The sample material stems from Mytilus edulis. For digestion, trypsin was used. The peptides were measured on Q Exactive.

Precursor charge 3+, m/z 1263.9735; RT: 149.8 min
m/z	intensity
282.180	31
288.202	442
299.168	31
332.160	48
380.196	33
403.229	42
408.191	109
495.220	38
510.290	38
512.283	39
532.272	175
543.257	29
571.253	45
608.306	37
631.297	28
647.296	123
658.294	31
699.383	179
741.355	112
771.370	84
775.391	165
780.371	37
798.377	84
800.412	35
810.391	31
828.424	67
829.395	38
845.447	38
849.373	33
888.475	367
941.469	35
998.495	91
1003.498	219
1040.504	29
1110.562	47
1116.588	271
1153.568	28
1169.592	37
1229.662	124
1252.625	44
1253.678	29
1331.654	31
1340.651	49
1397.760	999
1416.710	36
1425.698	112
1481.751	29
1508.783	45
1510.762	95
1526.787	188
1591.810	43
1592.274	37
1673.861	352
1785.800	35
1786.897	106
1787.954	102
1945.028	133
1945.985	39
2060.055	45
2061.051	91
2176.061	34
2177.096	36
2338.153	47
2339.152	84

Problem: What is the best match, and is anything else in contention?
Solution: ISPFYYGLGIQNVYDN(deam)GTIFEPAILDIKDEDLR (prob. 0.95)

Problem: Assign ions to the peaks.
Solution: 288.202 y2 | 403.229 y3 | 532.272 y4 | 647.296 y5 | 775.391 y6 | 888.475 y7 | 1003.498 y8 | 1116.588 y9 | 1229.662 y10 | 1397.760 y12 | 699.383 y12^2 | 1526.787 y13 | 1673.861 y14 | 1945.028 y17 | 2060.055 y18 | 2338.153 y20 | 1481.751 y26^2 | 1591.810 y28^2 | 608.306 b5 | 771.370 b6 | 941.469 b8 | 998.495 b9 | 1508.783 y13-18 | 828.424 y14-18^2 | 1331.654 y23-17^2 | 1416.710 y25-17^2 | 282.180 internal PAI | 299.168 internal GIQ | 332.160 internal SPF | 408.191 internal PFY | 495.220 internal SPFY | 510.290 internal PAILD | 571.253 internal PFYY | 741.355 internal PFYYGL | 2061.051 y18 iso1 | 2339.152 y20 iso1

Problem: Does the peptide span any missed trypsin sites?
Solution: 1 in total, after K28.

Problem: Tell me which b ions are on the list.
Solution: b5, b6, b8 and b9.